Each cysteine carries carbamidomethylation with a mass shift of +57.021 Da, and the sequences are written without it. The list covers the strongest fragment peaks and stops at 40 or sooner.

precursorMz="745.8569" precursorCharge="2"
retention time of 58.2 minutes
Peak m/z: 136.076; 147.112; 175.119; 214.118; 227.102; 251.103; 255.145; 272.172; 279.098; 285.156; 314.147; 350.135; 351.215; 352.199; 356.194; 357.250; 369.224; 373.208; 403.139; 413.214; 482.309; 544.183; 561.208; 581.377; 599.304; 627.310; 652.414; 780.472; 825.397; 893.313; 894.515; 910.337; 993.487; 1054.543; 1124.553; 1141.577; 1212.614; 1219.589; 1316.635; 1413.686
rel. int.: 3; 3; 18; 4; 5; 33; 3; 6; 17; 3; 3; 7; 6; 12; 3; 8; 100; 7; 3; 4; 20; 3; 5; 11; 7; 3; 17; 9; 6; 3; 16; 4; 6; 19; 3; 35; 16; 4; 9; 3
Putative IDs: unassigned

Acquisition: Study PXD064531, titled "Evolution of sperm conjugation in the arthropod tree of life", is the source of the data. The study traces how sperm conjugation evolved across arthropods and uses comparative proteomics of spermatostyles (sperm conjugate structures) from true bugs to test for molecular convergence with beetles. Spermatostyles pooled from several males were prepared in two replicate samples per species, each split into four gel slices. Conditions of this sample: organism: Cuerna striata; material: spermatostyles (pooled from several males); extract: SDS-PAGE gel slice, in-gel tryptic digest; fraction: gel slice 2. Digestion protease: trypsin. The mass spectrometer used for acquisition was Orbitrap Fusion Lumos.